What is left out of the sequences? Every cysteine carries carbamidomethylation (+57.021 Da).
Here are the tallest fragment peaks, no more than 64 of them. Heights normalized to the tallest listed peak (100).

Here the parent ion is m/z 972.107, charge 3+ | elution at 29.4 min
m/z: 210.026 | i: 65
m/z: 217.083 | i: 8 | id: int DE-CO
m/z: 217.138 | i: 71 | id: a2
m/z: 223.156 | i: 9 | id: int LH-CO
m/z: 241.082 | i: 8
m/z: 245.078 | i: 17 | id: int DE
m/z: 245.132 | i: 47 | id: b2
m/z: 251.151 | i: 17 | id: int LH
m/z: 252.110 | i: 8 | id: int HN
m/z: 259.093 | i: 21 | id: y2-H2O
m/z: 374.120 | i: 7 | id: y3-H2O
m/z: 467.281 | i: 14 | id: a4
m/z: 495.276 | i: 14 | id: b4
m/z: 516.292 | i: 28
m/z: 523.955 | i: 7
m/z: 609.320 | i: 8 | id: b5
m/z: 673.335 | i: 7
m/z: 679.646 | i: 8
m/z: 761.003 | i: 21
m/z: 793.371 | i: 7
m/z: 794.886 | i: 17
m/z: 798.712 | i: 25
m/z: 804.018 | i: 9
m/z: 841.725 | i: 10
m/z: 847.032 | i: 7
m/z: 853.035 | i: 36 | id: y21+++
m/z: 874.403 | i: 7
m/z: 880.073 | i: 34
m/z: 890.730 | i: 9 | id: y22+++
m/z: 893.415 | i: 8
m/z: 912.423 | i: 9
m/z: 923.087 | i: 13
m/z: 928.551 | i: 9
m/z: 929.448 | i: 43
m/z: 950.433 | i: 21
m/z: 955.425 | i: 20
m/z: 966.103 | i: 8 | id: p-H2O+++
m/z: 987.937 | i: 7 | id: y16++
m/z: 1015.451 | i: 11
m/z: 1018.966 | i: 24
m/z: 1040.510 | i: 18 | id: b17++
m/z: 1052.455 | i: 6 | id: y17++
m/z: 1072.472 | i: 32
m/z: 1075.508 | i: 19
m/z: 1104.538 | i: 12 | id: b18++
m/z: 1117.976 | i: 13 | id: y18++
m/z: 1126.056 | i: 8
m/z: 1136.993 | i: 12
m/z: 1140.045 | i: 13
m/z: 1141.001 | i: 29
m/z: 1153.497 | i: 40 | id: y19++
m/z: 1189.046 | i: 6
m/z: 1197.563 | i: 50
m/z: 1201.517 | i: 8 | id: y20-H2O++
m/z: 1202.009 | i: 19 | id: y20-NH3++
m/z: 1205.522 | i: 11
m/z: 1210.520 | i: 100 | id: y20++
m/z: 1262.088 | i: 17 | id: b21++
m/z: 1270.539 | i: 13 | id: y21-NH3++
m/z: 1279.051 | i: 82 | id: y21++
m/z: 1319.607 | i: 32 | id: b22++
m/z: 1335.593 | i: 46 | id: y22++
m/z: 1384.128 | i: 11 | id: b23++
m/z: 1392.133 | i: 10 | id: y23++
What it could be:
1. MLLHNAMEEQRRQEALEQADEDEE [0.99]
Molecular formula: C117H188N36O47S2
Theoretical neutral mass: 2913.2869 Da
Matched intensity: 55%
Bonds covered: 13 of 23
Protein match: Uncharacterized protein (NITINOP_1491, A0A0S4KXU4)
Residues: 53-76
Precursor neutral mass: 2913.299 Da

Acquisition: The sample was obtained from Candidatus Nitrospira inopinata. Digestion enzyme: trypsin. Spectra from Q Exactive HF, fragmentation method HCD.